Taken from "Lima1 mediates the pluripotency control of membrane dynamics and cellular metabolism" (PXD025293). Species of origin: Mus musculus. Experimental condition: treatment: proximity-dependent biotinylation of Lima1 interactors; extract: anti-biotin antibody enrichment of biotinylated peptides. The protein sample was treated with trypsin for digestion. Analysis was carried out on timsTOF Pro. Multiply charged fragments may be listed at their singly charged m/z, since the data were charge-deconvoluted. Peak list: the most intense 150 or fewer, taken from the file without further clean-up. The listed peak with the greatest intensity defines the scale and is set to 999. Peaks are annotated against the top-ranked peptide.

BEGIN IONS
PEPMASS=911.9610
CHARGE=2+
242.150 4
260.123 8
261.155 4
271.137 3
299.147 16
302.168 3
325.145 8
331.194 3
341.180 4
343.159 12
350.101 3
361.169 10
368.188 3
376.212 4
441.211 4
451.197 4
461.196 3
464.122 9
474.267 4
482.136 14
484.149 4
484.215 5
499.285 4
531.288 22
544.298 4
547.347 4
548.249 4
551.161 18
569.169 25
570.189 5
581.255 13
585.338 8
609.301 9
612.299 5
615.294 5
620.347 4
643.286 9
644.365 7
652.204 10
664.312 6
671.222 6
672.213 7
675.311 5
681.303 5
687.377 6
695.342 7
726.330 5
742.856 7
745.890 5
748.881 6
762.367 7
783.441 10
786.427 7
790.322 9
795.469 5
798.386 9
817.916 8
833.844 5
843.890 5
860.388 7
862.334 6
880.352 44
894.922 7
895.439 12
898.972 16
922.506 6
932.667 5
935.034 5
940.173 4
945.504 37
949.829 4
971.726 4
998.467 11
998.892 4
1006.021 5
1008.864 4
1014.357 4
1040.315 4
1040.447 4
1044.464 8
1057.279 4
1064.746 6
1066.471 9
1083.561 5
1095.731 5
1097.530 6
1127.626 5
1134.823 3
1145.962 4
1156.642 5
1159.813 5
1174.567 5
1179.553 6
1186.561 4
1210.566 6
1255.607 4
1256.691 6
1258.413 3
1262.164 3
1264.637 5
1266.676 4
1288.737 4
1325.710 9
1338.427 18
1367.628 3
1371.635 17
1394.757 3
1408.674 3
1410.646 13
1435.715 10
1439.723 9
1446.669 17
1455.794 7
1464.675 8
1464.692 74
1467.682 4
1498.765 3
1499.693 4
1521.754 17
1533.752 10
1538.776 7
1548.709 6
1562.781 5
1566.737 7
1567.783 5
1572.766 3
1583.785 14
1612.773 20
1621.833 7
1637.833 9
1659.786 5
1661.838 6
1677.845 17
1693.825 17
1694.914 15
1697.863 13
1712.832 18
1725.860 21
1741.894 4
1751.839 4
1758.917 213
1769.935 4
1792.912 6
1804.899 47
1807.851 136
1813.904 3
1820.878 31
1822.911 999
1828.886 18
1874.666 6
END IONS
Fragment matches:
261.16: y2
474.27: y4
531.29: y5
644.37: y6
1521.75: y13
817.92: y14(2+)
302.17: b3
643.29: b6
790.32: b7
1066.47: b9
1179.55: b10
1562.78: b14
1446.67: b13-17
1498.77: b14-64
1659.79: b15-17
615.29: a6
1822.91: p
Peptide candidates:
1) STLM(ox)GHM(ox)LYLLGNVNK: possible
Observed mass: 1821.907 Da